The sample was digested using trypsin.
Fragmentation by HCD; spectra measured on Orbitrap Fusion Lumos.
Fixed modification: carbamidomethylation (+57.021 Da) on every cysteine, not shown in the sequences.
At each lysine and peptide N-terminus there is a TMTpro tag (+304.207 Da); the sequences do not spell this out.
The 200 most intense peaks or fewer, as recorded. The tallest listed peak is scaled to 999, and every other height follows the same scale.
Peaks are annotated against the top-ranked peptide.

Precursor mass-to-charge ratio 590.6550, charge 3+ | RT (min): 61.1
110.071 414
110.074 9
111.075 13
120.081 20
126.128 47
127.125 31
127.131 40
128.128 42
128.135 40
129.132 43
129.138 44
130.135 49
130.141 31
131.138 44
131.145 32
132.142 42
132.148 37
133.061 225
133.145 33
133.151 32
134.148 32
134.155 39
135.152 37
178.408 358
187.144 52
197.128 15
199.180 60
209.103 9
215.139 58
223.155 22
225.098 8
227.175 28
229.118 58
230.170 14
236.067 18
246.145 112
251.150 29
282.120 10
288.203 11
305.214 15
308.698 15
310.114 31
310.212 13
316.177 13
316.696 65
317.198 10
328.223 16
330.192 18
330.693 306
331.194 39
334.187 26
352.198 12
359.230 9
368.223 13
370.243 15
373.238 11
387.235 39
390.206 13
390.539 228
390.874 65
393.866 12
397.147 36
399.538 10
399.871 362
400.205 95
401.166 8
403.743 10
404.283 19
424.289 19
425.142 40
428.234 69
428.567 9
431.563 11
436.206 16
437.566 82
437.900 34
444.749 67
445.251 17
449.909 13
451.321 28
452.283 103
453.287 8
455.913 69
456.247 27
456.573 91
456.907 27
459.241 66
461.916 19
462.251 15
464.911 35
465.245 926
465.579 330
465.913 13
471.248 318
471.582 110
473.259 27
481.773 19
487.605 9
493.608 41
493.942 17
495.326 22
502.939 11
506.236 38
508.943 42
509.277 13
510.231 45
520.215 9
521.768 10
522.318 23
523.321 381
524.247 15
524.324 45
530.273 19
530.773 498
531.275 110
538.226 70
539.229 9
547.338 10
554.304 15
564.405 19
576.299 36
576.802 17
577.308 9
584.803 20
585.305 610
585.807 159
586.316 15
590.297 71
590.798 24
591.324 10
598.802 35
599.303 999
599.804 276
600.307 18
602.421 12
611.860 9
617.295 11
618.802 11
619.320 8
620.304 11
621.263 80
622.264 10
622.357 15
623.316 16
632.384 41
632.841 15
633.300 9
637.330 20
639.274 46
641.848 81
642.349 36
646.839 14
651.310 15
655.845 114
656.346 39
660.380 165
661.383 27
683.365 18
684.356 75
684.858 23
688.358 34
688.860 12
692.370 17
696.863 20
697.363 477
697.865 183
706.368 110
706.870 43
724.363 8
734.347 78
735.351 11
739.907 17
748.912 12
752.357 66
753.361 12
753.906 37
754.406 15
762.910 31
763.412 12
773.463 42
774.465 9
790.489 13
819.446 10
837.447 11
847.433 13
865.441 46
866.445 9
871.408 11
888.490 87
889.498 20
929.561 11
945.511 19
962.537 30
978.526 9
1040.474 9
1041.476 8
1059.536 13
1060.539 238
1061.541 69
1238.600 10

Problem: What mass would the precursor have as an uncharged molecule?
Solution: Subtract 1.00728 from the m/z and multiply the result by 3: 1768.943 Da.

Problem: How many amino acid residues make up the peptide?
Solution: Peptide length = 13 residues.

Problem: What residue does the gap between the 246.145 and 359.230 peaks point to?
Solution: The difference is 113.085, which corresponds to leucine or isoleucine (L/I), residue mass 113.084.

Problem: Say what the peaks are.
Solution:
246.145 y2 +LN
359.230 y3 +L
452.283 b1 +F
523.321 b2 +A
660.380 b3 +H
330.693 b3(2+)
773.463 b4 +I
387.235 b4(2+)
888.490 b5 +D
444.749 b5(2+)
945.511 b6 +G
473.259 b6(2+)
1060.539 b7 +D
530.773 b7(2+)
599.303 b8(2+) +H
655.845 b9(2+) +L
706.368 b10(2+) +T
762.910 b11(2+) +L
819.446 b12(2+) +L
229.118 y2-17
865.441 y8-17
521.768 b7-18(2+)
646.839 b9-18(2+)
697.363 b10-18(2+)
753.906 b11-18(2+)
424.289 a1
495.326 a2
632.384 a3
187.144 int(LT-28)
197.128 int(LT-18)
199.180 int(LL-28)
209.103 int(AH)
215.139 int(LT)
223.155 int(HI-28)
227.175 int(LL)
251.150 int(HI)
310.114 int(GDH)
310.212 int(LTL-18)
328.223 int(LTL)
334.187 int(HLT-18)
352.198 int(HLT)
401.166 int(IDGD)
425.142 int(DGDH)
110.071 Imm-H
120.081 Imm-F
305.214 intact tag
126.128 reporter ion
127.125 reporter ion
127.131 reporter ion
128.128 reporter ion
128.135 reporter ion
129.132 reporter ion
129.138 reporter ion
130.135 reporter ion
130.141 reporter ion
131.138 reporter ion
131.145 reporter ion
132.142 reporter ion
132.148 reporter ion
133.145 reporter ion
133.151 reporter ion
134.148 reporter ion
134.155 reporter ion
135.152 reporter ion
111.075 Imm-H+i
331.194 b3(2+)+i
445.251 b5(2+)+i
453.287 b1+i
524.324 b2+i
531.275 b7(2+)+i
599.804 b8(2+)+i
600.307 b8(2+)+2i
656.346 b9(2+)+i
661.383 b3+i
697.865 b10-18(2+)+i
706.870 b10(2+)+i
754.406 b11-18(2+)+i
763.412 b11(2+)+i
774.465 b4+i
866.445 y8-17+i
889.498 b5+i
1061.541 b7+i

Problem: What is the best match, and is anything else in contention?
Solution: FAHIDGDHLTLLN (confident, 99%)

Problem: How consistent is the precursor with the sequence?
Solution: Calculation gives m/z 590.6550, hence an error of -0.1 ppm.

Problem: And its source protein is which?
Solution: ATP-dependent RNA helicase DHX15 (DHX15, O43143), residues 617 to 629.

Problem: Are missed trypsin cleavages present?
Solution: No.

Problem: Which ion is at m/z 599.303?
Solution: At m/z 599.303: b8(2+), corresponding to the first 8 residues (FAHIDGDH), charge 2+.